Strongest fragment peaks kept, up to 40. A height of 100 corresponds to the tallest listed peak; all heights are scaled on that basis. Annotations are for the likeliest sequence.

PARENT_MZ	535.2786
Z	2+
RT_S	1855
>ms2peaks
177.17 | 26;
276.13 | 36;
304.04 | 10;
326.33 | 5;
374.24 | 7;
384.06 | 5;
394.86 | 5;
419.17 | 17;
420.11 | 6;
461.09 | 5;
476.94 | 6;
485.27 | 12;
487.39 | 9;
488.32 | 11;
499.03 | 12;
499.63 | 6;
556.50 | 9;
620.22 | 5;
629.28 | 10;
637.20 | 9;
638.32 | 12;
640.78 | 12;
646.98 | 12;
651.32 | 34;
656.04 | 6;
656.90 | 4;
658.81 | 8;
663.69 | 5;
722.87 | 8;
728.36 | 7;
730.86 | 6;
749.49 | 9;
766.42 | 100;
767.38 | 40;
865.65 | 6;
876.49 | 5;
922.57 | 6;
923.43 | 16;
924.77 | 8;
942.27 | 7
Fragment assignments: {"374.24": "y3", "488.32": "y4", "651.32": "y5", "326.33": "y5^2", "766.42": "y6", "304.04": "b2", "419.17": "b3", "923.43": "b7", "177.17": "a1", "276.13": "a2", "420.11": "b3 13C", "767.38": "y6 13C"}
Top hit: [Carbamidomethyl]-FVDYNRAK
Assignment confidence: 0.65

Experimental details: The analysed material came from Mus musculus. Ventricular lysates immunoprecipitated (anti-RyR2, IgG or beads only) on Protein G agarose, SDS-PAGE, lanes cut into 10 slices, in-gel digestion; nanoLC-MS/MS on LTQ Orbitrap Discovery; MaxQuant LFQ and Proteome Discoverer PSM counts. The sample: material: heart ventricle lysate. The proteins were cleaved with trypsin. How were the spectra acquired? On LTQ Orbitrap Discovery, using CID. MS2 resolution: low (0.5 m/z tolerance).